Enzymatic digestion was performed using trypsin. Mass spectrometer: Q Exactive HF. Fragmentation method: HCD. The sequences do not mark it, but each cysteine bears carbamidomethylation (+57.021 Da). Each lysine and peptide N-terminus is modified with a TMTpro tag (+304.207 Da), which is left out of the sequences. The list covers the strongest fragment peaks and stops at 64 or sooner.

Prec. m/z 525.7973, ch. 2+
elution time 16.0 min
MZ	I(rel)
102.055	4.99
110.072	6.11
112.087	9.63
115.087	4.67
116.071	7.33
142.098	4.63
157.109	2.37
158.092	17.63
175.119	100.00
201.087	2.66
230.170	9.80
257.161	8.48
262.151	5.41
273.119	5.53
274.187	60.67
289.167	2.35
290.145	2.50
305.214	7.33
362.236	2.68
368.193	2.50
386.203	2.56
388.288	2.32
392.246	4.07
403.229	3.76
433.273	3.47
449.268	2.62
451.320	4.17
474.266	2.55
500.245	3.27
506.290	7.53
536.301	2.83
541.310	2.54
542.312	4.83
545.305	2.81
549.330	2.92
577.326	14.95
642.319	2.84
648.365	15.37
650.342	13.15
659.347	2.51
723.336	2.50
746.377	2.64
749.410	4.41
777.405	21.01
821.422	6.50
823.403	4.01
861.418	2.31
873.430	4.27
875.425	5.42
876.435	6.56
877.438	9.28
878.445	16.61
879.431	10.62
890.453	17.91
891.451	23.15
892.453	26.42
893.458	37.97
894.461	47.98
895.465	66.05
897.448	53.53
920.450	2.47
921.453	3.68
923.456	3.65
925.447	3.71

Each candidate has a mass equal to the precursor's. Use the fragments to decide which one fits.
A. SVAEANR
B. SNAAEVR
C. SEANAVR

Best fit: B
Ion types: b and y; matched: 4 for A, 11 for B and 5 for C.

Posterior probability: 0.99
Ions assigned: 175.119 -> y1 | 274.187 -> y2 | 777.405 -> b5 | 158.092 -> y1-NH3 | 648.365 -> b4 | 577.326 -> b3 | 112.087 -> Imm-R-NH3 | 257.161 -> y2-NH3 | 506.290 -> b2 | 305.214 -> cleaved tag | 102.055 -> Imm-E | 749.410 -> a5 | 392.246 -> b1 | 403.229 -> y3 | 549.330 -> a3 | 642.319 -> y6-NH3 | 545.305 -> y5 | 386.203 -> y3-NH3 | 474.266 -> y4 | 659.347 -> y6 | 157.109 -> y1-H2O